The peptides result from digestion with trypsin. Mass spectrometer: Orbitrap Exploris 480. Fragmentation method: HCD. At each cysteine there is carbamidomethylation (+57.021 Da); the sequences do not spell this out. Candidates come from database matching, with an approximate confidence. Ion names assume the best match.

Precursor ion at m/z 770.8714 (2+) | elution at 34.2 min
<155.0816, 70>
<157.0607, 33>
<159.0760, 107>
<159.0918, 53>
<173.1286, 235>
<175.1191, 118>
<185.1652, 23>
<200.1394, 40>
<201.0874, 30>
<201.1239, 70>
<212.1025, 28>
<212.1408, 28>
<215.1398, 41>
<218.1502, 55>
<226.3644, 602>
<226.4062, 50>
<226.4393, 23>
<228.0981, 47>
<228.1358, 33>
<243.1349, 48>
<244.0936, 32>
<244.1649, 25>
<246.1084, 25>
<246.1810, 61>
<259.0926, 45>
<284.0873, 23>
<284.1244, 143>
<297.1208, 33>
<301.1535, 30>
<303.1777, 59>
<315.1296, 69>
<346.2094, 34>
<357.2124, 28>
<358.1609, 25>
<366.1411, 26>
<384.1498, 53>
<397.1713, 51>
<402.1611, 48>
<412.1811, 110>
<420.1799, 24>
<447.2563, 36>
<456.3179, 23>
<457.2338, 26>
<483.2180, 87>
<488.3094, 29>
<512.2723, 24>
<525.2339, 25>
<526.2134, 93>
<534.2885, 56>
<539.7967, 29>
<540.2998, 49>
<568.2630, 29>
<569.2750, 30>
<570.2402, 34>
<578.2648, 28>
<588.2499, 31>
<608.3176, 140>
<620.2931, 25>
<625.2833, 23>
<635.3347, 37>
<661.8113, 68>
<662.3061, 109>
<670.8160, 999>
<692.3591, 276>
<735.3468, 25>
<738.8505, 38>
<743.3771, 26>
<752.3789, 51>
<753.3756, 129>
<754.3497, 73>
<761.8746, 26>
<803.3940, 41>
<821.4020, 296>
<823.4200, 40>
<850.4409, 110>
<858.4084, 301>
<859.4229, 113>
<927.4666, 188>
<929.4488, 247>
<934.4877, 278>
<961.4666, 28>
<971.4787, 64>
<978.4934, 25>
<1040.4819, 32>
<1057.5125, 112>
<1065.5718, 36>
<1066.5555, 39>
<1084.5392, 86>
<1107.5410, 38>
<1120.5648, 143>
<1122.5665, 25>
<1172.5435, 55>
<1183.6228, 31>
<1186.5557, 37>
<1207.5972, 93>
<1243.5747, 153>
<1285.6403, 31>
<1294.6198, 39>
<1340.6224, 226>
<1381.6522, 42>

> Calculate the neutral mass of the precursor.
By the relation M = (m/z − 1.00728) × 2, M is 1539.728 Da.

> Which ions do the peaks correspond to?
175.1191  y1
303.1777  y2
608.3176  y5
858.4084  y7
929.4488  y8
1057.5125  y9
1186.5557  y10
1243.5747  y11
1340.6224  y12
670.8160  y12^2
201.1239  b2
753.3756  y6-18
754.3497  y6-17
1040.4819  y9-17
661.8113  y12-18^2
662.3061  y12-17^2
173.1286  a2
761.8746  precursor-18^2
284.1244  int(PGE)
297.1208  int(GEQ-18)
315.1296  int(GEQ)
412.1811  int(PGEQ)
483.2180  int(PGEQA)

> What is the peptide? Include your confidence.
1. TVPGEQASYGTFQR - 0.99
Another precursor seems to contribute: SASSSWLEGTSTQAK (2+, m/z 770.37): b2 159.0760, y2 218.1502, b3 246.1084, y3 346.2094, y4 447.2563, y5 534.2885, y6 635.3347, y7 692.3591, y8 821.4020, y9 934.4877, y10 1120.5648, y11 1207.5972, y13 1381.6522